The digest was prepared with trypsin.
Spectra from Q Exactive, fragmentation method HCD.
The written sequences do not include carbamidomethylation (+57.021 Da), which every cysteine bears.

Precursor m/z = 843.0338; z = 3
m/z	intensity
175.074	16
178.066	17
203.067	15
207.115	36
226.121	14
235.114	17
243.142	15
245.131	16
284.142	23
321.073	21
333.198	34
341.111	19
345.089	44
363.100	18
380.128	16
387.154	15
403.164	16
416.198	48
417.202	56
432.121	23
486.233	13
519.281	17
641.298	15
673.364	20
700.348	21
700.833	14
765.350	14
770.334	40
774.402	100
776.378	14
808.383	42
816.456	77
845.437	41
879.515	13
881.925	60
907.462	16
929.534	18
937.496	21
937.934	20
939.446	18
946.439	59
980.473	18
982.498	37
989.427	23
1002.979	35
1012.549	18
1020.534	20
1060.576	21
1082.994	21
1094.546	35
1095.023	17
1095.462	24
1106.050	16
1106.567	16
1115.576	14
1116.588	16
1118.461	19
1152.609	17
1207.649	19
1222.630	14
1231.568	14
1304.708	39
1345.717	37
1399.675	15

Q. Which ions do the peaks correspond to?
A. 333.198 y_2 +WK, 519.281 y_3 +W, 774.402 y_6 +PGT, 845.437 y_7 +A, 982.498 y_8 +H, 1152.609 y_10 +GL, 1399.675 y_12 +SC, 700.348 y_12(2+), 808.383 y_14(2+) +SE, 881.925 y_15(2+) +F, 946.439 y_16(2+) +E, 1002.979 y_17(2+) +L, 1082.994 y_18(2+) +C, 203.067 b_2 +DS, 363.100 b_3 +C, 937.934 y_16-17(2+), 345.089 b_3-18, 175.074 a_2, 226.121 APG internal

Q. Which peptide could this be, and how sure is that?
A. DSCCLEFSESCGLHAPGTWWK
Match confidence: very high, 99%
Lower-ranked matches: n/a

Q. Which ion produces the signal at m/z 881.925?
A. The peak at m/z 881.925 comes from y_15(2+), that is, the last 15 residues (FSESCGLHAPGTWWK), charge 2+.

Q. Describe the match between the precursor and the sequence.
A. The expected m/z is 843.0207, making the error +15.5 ppm.